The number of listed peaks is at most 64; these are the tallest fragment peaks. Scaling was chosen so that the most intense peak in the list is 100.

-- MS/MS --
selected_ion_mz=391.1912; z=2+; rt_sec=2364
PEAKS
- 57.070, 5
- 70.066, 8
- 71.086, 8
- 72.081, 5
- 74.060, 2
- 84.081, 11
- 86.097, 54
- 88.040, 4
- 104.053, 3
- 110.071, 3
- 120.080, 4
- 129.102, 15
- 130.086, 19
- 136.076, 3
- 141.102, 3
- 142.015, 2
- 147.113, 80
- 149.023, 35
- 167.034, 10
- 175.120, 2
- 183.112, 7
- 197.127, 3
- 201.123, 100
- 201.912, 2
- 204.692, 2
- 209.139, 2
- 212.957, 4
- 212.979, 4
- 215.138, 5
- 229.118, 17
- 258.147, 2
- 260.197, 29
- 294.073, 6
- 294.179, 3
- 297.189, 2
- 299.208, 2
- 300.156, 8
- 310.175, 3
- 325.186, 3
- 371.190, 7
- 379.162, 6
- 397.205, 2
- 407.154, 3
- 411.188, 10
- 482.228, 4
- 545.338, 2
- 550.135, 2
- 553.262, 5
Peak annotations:
147.113 y1
260.197 y2
411.188 y3
482.228 y4
553.262 y5
229.118 b2
300.156 b3
371.190 b4
129.102 y1-18
130.086 y1-17
88.040 a1
201.123 a2
294.073 AAC(+47.98) internal
84.081 K-17 immonium
86.097 L/I immonium
Peptide: DLAAC(+47.98)IK
P(correct): 90%
Other possibilities: none in contention
Molecular formula: C31H56N8O13S
Protein match: Isocitrate dehydrogenase [NADP] cytoplasmic (IDH1, Q9XSG3)
Residues: 375-381
Species: Bos taurus
Observed mass: 780.368 Da
Order not shown by the fragments: D1-L2

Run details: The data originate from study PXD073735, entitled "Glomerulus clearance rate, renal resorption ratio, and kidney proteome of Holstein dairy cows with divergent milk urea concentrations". The sample material stems from Bos taurus. Proteins were cut into peptides with trypsin. Measured on Q Exactive HF.